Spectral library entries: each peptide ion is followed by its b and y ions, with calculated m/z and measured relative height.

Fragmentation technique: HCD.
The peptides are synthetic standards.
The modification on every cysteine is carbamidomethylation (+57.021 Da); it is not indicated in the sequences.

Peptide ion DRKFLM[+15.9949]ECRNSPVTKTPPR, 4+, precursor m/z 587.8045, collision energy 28
175.119; 239 = y(1) | 235.640; 145 = y(4)++ | 272.172; 77 = y(2) | 299.687; 119 = y(5)++ | 350.211; 192 = y(6)++
369.224; 845 = y(3) | 470.272; 999 = y(4) | 471.586; 191 = y(12)+++ | 485.227; 252 = b(11)+++ | 517.578; 82 = b(12)+++
550.601; 196 = b(13)+++ | 598.367; 338 = y(5) | 626.982; 225 = b(15)+++ | 660.664; 215 = b(16)+++ | 693.028; 97 = y(17)+++
699.415; 426 = y(6) | 727.337; 251 = b(11)++ | 825.398; 492 = b(13)++ | 875.922; 370 = b(14)++ | 939.969; 98 = b(15)++

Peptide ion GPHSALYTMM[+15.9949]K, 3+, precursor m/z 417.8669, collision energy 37
147.113; 635 = y(1) | 155.081; 145 = b(2) | 292.140; 250 = b(3) | 294.148; 999 = y(2) | 379.172; 132 = b(4)
425.189; 391 = y(3) | 450.210; 389 = b(5) | 526.236; 512 = y(4) | 563.294; 525 = b(6) | 689.300; 100 = y(5)

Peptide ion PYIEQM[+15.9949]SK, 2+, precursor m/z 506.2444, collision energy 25
147.113; 50 = y(1) | 234.145; 19 = y(2) | 261.123; 666 = b(2) | 374.207; 114 = b(3) | 381.180; 26 = y(3)
457.718; 50 = y(7)++ | 503.250; 77 = b(4) | 509.239; 135 = y(4) | 631.309; 35 = b(5) | 638.281; 374 = y(5)
751.365; 999 = y(6) | 914.429; 423 = y(7)